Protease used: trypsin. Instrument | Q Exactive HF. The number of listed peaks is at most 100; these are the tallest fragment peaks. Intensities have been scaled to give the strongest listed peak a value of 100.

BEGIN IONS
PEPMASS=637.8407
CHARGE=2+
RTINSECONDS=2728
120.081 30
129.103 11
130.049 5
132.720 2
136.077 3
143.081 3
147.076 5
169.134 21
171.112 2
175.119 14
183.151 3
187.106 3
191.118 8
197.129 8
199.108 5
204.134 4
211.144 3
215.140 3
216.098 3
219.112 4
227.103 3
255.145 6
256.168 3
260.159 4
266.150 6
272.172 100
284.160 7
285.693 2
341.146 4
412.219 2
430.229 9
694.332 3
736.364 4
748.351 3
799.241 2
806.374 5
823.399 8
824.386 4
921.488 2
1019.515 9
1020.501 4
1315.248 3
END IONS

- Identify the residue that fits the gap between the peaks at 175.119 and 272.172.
  The gap amounts to 97.053; the matching residue is proline (P) at residue mass 97.053.

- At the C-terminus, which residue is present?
  Arginine, R.

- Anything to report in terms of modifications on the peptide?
  No, nothing to report.

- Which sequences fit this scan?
  AAIPVSVSYDPR
Assignment confidence: near certain, 99%

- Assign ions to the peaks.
  272.172 → y2
169.134 → int. PV-CO
175.119 → y1
1019.515 → y9
197.129 → int. PV
823.399 → y7
284.160 → int. PVS
255.145 → y2-NH3
266.150 → int. PVS-H2O
806.374 → y7-NH3
736.364 → y6
183.151 → int. IP-CO
136.077 → imm(Y)
187.106 → int. VS
211.144 → int. IP
143.081 → b2
256.168 → b3

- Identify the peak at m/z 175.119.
  m/z 175.119 represents y1, namely the last residue (R), charge 1+.

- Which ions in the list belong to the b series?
  b2 and b3.